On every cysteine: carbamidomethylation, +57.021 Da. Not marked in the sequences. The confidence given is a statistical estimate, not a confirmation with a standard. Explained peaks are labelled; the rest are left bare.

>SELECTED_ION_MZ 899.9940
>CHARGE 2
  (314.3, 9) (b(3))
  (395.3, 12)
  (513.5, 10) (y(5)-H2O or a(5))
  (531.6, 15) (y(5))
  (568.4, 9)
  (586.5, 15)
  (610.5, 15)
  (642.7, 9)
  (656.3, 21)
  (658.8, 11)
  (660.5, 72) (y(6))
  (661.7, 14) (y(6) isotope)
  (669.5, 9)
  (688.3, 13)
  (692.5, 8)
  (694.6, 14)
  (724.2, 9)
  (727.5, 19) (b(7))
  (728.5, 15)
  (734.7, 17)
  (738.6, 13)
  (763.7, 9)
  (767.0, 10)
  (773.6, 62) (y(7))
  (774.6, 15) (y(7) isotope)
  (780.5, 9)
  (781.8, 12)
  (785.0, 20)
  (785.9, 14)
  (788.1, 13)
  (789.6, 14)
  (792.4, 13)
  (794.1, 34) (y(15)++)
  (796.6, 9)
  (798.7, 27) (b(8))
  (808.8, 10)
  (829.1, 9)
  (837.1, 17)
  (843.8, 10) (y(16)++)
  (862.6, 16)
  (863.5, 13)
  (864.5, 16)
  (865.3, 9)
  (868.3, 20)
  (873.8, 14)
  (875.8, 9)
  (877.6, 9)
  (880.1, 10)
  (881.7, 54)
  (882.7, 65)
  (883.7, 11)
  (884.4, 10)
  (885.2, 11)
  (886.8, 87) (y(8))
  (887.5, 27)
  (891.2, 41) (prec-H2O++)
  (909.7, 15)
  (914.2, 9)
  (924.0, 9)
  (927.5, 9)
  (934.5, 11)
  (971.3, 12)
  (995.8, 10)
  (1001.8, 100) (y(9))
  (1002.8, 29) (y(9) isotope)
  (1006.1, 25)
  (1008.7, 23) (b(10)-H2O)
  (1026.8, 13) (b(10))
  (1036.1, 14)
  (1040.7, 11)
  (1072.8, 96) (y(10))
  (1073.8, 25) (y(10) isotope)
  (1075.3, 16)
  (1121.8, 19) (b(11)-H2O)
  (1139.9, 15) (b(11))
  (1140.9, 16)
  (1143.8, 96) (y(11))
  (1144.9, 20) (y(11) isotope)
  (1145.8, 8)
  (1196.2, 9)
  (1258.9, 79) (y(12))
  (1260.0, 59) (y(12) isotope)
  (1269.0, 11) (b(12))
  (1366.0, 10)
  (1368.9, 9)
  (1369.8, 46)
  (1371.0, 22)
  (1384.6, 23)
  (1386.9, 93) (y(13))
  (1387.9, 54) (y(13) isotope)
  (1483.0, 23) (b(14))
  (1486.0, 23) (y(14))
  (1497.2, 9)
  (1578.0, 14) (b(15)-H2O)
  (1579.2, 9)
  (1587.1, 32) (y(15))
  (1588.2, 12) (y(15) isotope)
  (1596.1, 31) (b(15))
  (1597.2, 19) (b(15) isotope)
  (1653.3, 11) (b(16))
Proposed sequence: IVTVQDAADLIEDVIGK
ID confidence: 0.99
Modified residues: none
Molecular formula: C79H135N19O28
Theoretical neutral mass: 1797.9724 Da
Error: +0.6 ppm
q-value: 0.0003
Source protein: Acyl carrier protein (SELMODRAFT_120204, D8RPG3)
Residues: 63-79
Protein's organism: Selaginella moellendorffii
Precursor neutral mass: 1797.973 Da
Order not fixed by the main ion series: D13-V14

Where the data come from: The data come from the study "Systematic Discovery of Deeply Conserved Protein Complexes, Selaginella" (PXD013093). Material from Selaginella moellendorffii was analysed. Conditions of this sample: run type: fraction series; material: green tissue; extract: native protein extract, size exclusion chromatography; fraction: SEC fraction 30. Proteins were proteolysed with trypsin. Measured on Orbitrap Fusion Lumos. MS2 resolution: low (0.5 m/z tolerance).